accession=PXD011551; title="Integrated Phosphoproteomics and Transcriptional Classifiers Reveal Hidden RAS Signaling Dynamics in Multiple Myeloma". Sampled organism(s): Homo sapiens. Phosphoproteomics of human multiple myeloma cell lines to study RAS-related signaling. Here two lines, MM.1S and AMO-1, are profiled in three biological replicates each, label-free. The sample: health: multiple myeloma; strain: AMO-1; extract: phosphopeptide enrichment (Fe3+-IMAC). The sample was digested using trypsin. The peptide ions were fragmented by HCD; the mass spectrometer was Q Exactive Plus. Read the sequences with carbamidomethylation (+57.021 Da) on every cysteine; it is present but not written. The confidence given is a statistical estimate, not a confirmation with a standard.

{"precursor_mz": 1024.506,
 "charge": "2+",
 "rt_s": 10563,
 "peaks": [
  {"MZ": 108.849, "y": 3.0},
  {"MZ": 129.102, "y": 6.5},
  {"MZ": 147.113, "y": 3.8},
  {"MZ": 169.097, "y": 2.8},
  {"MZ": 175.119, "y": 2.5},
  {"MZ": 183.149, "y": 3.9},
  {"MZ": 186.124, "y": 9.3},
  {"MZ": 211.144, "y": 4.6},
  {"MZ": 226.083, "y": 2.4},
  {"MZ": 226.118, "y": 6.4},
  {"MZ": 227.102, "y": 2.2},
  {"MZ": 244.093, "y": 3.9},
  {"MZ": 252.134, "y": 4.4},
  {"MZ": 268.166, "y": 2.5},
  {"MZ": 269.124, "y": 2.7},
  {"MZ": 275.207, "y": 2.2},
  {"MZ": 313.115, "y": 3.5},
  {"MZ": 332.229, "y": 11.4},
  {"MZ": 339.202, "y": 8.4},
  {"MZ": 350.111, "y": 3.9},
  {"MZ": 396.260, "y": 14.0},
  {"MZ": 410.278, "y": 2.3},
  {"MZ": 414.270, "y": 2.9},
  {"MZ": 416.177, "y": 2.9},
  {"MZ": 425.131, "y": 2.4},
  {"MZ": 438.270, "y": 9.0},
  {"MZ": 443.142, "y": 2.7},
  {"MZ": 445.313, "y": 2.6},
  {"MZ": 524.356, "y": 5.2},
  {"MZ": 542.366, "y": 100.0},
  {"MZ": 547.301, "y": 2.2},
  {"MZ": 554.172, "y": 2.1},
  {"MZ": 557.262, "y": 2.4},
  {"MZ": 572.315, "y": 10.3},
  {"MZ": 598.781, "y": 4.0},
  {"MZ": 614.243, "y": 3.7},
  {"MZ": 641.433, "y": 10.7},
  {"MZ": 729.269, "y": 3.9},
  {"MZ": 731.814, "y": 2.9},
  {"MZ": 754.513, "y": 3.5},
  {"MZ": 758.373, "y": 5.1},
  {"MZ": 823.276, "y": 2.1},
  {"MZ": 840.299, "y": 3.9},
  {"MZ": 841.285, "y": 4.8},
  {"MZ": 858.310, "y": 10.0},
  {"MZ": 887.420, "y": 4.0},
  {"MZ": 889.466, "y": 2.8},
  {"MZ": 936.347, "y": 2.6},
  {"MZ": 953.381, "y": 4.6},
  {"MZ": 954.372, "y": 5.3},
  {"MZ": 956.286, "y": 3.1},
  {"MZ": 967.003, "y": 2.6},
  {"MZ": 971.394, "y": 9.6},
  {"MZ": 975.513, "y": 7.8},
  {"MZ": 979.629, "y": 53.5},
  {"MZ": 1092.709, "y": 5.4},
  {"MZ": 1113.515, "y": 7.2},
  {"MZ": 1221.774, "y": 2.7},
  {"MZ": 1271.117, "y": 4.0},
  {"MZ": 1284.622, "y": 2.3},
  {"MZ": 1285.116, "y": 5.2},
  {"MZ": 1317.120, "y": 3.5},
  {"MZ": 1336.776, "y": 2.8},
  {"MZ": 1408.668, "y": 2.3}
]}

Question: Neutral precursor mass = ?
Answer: 2046.997 Da [(m/z − 1.00728) × 2].

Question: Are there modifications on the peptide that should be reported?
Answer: Modified: yes (phosphorylation on S5).

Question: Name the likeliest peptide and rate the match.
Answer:
1. ATNES(ph)EDEIPQLVPIGKK - 0.99

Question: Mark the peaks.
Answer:
- 542.37: y(5)
- 979.63: y(9)
- 396.26: internal PIGK
- 332.23: y(3)
- 641.43: y(6)
- 858.31: b(8)-H3PO4
- 971.39: b(9)-H3PO4
- 186.12: internal GK
- 438.27: internal PQLV
- 339.20: internal IPQ
- 975.51: parent-H3PO4++
- 129.10: y(1)-H2O
- 226.12: internal PQ
- 1092.71: y(10)
- 211.14: internal IP
- 183.15: internal IP-CO
- 729.27: b(7)-H3PO4
- 244.09: internal NE
- 147.11: y(1)
- 614.24: b(6)-H3PO4
- 754.51: y(7)
- 956.29: b(8)
- 416.18: b(4)
- 889.47: y(16)-H3PO4++
- 1336.78: y(12)
- 269.12: b(3)-H2O
- 445.31: y(4)
- 268.17: internal PIG
- 226.08: internal NE-H2O
- 1408.67: b(13)-H3PO4
- 275.21: y(2)

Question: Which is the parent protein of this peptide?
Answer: Ribosomal L1 domain-containing protein 1 (RSL1D1, O76021), residues 357 to 374.

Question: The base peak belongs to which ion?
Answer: m/z 542.366 represents y(5), namely the last 5 residues (PIGKK), charge 1+.

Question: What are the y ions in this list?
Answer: y1, y2, y3, y4, y5, y6, y7, y9, y10 and y12.